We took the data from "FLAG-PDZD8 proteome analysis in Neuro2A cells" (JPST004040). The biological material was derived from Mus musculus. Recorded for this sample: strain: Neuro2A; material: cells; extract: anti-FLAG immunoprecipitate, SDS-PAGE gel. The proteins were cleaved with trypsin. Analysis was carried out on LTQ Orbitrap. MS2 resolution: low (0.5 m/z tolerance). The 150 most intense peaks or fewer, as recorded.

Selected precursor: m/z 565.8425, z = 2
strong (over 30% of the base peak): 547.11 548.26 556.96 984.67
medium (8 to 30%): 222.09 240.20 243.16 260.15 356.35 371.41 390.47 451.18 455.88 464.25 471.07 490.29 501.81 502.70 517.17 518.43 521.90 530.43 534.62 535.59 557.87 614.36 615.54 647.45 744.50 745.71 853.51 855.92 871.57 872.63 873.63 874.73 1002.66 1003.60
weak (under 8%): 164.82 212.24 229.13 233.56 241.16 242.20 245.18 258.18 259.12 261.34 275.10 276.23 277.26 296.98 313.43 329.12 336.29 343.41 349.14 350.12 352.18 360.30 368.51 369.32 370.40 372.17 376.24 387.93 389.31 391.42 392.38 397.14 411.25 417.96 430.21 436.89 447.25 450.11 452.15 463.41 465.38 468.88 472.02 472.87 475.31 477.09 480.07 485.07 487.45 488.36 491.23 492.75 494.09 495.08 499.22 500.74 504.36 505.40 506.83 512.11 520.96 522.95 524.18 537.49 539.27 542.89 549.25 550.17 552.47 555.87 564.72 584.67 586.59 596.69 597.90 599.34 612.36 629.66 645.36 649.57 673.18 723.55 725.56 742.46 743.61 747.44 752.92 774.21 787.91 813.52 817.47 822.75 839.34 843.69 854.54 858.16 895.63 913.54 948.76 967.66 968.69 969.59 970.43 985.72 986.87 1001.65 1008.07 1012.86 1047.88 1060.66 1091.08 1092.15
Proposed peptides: {"[+57.0215]-SIKVKEEIK": "65%"}
Interpreted peaks:
240.20 b(2)-18
243.16 y(2)-17 or b(4)^2
258.18 b(2)
369.32 b(3)-17
389.31 y(3)
518.43 y(4)
556.96 prec-18^2
742.46 b(6)
853.51 b(7)-18
871.57 b(7)
873.63 y(7)
967.66 b(8)-17
984.67 b(8)
985.72 b(8) iso1